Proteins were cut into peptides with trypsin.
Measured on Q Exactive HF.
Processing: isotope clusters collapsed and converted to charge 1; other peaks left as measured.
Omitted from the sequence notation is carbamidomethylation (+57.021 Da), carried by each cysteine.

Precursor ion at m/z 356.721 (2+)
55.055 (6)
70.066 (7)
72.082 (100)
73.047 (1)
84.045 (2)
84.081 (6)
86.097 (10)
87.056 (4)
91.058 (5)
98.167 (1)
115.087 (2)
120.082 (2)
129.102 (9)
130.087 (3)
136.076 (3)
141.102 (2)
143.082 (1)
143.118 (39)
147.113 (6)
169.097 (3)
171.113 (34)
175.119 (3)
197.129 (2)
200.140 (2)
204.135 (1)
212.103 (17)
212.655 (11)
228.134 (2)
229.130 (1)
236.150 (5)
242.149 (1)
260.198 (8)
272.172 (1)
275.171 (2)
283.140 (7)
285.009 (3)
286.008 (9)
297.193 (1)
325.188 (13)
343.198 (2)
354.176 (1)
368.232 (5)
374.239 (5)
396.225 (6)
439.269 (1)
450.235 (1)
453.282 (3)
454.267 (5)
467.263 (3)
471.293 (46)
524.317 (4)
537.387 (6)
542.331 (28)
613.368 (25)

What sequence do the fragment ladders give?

Precursor neutral mass is 711.427 Da (m/z 356.721, charge state 2+).

y ladder, read from the C-terminal end, beginning with water plus a proton (19.018):
y1 147.113: +128.095 = K
y2 260.198: +113.085 = L/I
y3 374.239: +114.041 = N
y4 471.293: +97.054 = P
y5 542.331: +71.038 = A
y6 613.368: +71.037 = A
Step from the last y ion to MH+: 99.07 = V

Starting from a proton (1.007), the b series reads from the N-terminus:
b2 171.113: +170.106 = a gap that may be A + V, or G + L/I (this step gives no order)
b3 242.149: +71.036 = A

For the matched peptide, VAAPNLK, the calculated mass is 711.428 Da. Caveat: nothing in these steps tells L from I.

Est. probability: 99%
Marked peaks: 70.066 -> immonium P | 72.082 -> immonium V | 84.081 -> immonium K-NH3 | 86.097 -> immonium L/I | 87.056 -> immonium N | 115.087 -> int(AA-CO) | 129.102 -> y1-H2O | 130.087 -> y1-NH3 | 141.102 -> int(AP-CO) | 143.082 -> int(AA) | 143.118 -> a2 | 147.113 -> y1 | 169.097 -> int(AP) | 171.113 -> b2 | 200.140 -> int(NL-CO) | 212.103 -> int(PN) | 228.134 -> int(NL) | 236.150 -> y4++ | 242.149 -> b3 | 260.198 -> y2 | 283.140 -> int(APN) | 325.188 -> int(PNL) | 354.176 -> int(AAPN) | 374.239 -> y3 | 396.225 -> int(APNL) | 453.282 -> y4-H2O | 454.267 -> y4-NH3 | 471.293 -> y4 | 542.331 -> y5 | 613.368 -> y6